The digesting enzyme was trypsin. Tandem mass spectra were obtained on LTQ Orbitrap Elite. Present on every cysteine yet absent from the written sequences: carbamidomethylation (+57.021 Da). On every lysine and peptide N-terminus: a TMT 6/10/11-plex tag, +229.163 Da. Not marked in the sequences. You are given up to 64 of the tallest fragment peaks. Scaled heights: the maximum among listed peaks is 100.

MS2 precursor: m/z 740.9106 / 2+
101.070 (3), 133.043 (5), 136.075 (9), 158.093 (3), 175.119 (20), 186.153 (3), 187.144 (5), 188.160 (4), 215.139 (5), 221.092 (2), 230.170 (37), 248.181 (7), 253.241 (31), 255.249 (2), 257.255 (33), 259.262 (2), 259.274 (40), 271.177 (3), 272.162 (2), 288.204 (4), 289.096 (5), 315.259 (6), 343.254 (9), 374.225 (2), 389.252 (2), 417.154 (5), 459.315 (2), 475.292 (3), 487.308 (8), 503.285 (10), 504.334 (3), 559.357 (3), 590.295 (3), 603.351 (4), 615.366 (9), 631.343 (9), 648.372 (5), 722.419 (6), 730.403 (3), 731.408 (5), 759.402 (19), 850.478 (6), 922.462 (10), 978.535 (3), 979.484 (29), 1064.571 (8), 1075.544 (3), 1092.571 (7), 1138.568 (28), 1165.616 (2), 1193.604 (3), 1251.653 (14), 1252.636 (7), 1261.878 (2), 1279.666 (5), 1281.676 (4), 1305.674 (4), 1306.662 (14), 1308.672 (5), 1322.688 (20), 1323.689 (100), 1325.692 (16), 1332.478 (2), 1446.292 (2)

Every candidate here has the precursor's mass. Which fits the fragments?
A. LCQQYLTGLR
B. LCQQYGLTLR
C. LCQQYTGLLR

Answer B: LCQQYGLTLR.

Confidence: 0.99
Identified fragments: {"230.170": "tag ion", "979.484": "b6", "1138.568": "y9", "175.119": "y1", "759.402": "b4", "503.285": "b2", "922.462": "b5", "631.343": "b3", "136.075": "Imm-Y", "343.254": "b1", "1064.571": "a7", "1092.571": "b7", "722.419": "y6", "315.259": "a1", "850.478": "y7", "731.408": "a4", "133.043": "Imm-C(cam)", "417.154": "internal-CQQ", "288.204": "y2", "603.351": "a3", "158.093": "y1-NH3", "475.292": "a2", "978.535": "y8", "271.177": "y2-NH3", "559.357": "y5", "1075.544": "b7-NH3", "101.070": "Imm-Q", "389.252": "y3", "272.162": "internal-GLT"}